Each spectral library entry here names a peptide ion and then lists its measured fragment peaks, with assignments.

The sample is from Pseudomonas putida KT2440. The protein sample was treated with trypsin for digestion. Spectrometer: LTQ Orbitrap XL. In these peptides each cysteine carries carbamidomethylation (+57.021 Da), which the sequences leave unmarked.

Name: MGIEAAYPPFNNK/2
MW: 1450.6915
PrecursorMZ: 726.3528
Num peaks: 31
120.081 2 imm F
129.102 40 y(1)-H2O
134.993 11
136.076 8 imm Y
143.118 2 internal GI-CO
147.113 7 y(1)
171.112 4 internal GI
189.069 9 b(2)
193.096 4
210.025 42
276.169 8
302.152 7 b(3)
328.018 2
588.281 2
619.317 6 y(5)
699.350 7 y(6)-NH3
716.370 100 y(6)
743.417 2
744.399 2
844.960 2
870.504 2
879.436 18 y(7)
911.421 4
915.470 10
950.483 4
998.558 9
1021.513 8 y(9)
1069.591 4
1125.605 7
1150.547 8 y(10)
1212.647 4
Est. probability: 99%

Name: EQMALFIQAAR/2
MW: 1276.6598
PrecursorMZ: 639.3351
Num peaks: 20
102.055 12 a(1)
104.053 21 imm M
129.066 31
129.102 3
147.076 16
175.119 12 y(1)
240.097 56 b(2)-H2O
258.108 47 b(2)
295.138 3
317.194 7 y(3)
371.138 70 b(3)-H2O
442.175 39 b(4)-H2O
445.251 27 y(4)
558.335 45 y(5)
609.335 3
705.402 100 y(6)
818.487 64 y(7)
821.105 3
889.525 54 y(8)
1020.564 62 y(9)
Est. probability: 99%